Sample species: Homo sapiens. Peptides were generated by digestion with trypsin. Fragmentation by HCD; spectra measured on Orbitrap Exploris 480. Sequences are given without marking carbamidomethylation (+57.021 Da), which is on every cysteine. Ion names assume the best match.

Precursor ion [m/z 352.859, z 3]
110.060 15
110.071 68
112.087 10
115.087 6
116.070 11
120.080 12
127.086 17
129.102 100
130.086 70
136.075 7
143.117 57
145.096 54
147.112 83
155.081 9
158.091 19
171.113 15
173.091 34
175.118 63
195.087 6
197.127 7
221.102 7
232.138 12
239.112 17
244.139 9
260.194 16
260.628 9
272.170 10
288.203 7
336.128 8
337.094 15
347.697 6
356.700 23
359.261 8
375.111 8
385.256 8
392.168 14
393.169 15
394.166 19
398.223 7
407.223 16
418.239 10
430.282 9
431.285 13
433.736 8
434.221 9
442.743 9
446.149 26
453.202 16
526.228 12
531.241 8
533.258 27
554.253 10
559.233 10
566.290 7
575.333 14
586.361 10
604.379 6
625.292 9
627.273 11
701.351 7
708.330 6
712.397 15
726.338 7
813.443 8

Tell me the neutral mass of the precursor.
1055.555 Da, where the mass equals 3 times (m/z − 1.00728).

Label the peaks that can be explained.
y(1) +K at 147.112 | y(2) +L at 260.194 | y(3) +V at 359.261 | y(5) +TD at 575.333 | y(6) +H at 712.397 | y(6)^2 at 356.700 | y(7) +T at 813.443 | y(7)^2 at 407.223 | y(8)^2 +A at 442.743 | b(2) +AT at 173.091 | y(1)-H2O at 129.102 | y(1)-NH3 at 130.086 | y(6)-H2O^2 at 347.697 | y(7)-H2O^2 at 398.223 | y(8)-H2O^2 at 433.736 | b(2)-H2O at 155.081 | a(2) at 145.096 | imm(H) at 110.071

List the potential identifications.
1. ATATHTDVLK 99%